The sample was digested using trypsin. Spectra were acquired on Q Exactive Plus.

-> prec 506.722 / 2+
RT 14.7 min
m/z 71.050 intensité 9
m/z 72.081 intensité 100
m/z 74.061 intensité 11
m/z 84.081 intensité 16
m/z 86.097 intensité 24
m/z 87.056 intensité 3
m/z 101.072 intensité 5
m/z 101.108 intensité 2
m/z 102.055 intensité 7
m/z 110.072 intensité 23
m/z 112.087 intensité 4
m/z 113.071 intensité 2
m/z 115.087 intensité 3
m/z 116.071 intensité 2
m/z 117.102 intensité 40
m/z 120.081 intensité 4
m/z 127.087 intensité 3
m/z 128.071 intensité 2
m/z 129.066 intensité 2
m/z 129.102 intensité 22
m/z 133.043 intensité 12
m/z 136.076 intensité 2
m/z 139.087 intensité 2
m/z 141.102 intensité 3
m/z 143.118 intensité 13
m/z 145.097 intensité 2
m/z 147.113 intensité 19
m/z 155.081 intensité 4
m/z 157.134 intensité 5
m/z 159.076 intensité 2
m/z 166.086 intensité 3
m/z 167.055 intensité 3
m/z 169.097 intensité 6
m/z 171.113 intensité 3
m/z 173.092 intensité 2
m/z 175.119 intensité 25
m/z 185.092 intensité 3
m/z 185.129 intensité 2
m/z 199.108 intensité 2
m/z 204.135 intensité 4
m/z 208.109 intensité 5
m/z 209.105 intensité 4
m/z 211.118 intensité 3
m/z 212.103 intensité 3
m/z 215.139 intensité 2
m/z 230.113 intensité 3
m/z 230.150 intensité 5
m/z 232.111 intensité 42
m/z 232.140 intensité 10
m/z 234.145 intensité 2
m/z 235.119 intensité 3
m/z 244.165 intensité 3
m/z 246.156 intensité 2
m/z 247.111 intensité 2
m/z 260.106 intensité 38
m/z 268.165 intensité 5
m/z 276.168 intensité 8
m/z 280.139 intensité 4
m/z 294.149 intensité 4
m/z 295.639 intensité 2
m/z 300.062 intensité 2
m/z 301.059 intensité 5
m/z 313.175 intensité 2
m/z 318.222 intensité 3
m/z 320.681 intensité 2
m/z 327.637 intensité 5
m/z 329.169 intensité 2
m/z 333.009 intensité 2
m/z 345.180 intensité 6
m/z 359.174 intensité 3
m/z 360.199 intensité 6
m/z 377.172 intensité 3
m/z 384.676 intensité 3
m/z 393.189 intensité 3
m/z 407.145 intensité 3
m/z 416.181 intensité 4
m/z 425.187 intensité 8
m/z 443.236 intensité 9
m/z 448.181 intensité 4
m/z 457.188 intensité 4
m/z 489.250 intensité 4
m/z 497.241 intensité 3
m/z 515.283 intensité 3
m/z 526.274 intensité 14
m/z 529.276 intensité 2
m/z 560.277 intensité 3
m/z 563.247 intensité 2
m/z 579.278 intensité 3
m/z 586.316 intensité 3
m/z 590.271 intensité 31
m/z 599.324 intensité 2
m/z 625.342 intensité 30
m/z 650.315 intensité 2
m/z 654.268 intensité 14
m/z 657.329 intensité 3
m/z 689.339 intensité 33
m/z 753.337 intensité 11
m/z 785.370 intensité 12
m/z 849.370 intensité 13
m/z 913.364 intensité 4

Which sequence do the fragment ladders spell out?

Precursor m/z 506.722 at 2+ works out to 1011.429 Da neutral mass.

y ladder, starting at 19.018 for water plus a proton, read from the C-terminus:
y1 175.119: +156.101 = R
y2 232.140: +57.021 = G
y3 360.199: +128.059 = Q
y5 654.268: +294.069 = perhaps M(+15.99) + M(+15.99)
y6 753.337: +99.069 = V
y7 913.364: +160.027 = C(+57.02)
Intact peptide (MH+) less the final y ion: 99.07 = V

b ladder (N-terminus first), start = proton (1.007):
b2 260.106: +259.099 = possibly C(+57.02) + V, or M + Q (order not shown)
b3 359.174: +99.068 = V

Sequence with mass gaps: VC[Carbamidomethyl]V[294.069 Da]QGR.

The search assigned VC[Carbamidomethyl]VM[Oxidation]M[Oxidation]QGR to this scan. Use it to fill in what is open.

M[Oxidation]M[Oxidation] weighs 294.071, for the gap of 294.069.
The whole peptide comes to 1011.430 Da, against 1011.429 measured.

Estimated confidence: near certain, 99%
Assignments:
ion	m/z
immonium V	72.081
a2	232.111
b2	260.106
y6-CH4SO	689.339
y5-CH4SO	590.271
y1	175.119
y5	654.268
y7-CH4SO	849.370
immonium C(cam)	133.043
y6	753.337
y2	232.140
y4-CH4SO	443.236
y7-CH4SO 2+	425.187
y3	360.199
y5 2+	327.637
immonium Q	101.072
y7	913.364
y7 2+	457.188
immonium R-NH3	112.087
y6 2+	377.172
b3	359.174
y5-CH4SO 2+	295.639